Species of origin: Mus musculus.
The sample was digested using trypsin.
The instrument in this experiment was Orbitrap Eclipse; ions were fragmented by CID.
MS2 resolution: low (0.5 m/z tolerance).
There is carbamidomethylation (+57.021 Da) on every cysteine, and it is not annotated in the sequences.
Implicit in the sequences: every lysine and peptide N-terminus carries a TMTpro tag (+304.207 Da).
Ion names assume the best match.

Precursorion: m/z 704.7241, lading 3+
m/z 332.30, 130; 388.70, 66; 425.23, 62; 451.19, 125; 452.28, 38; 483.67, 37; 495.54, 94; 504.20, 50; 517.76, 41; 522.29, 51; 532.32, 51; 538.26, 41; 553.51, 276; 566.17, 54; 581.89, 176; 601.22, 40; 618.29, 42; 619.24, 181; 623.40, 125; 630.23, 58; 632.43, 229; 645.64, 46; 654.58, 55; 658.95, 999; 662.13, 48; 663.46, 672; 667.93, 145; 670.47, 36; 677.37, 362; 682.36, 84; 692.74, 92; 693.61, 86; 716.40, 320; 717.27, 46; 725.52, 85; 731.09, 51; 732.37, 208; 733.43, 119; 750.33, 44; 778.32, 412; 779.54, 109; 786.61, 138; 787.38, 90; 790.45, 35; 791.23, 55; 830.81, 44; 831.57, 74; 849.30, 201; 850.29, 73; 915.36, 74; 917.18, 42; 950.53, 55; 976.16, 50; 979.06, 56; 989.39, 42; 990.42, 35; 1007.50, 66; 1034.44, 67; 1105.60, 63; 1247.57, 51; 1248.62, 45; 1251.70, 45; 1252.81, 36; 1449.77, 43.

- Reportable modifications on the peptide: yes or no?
  No.

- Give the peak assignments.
  451.19 (y1 +K), 566.17 (y2 +D), 663.46 (y3 +P), 332.30 (y3^2+), 778.32 (y4 +D), 950.53 (y6 +TA), 1007.50 (y7 +G), 504.20 (y7^2+), 682.36 (y11^2+), 750.33 (b5), 1034.44 (b8 +VGQ), 517.76 (b8^2+), 1105.60 (b9 +A), 553.51 (b9^2+), 581.89 (b10^2+ +G), 667.93 (b12^2+ +TA), 1449.77 (b13 +D), 725.52 (b13^2+), 989.39 (y7-H2O), 732.37 (b5-H2O), 658.95 (b12-H2O^2+), 716.40 (b13-H2O^2+), 623.40 (b11-H2O^2+ or y10-H2O^2+), 632.43 (y10^2+ or b11^2+), 849.30 (y5 or b6), 452.28 (y1 13C), 733.43 (b5-H2O 13C)

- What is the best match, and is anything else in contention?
  1) GAGLFVGQAGTADPDK (99%)

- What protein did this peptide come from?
  Collagen alpha-1(XVIII) chain (Col18a1, P39061), residues 651 to 666.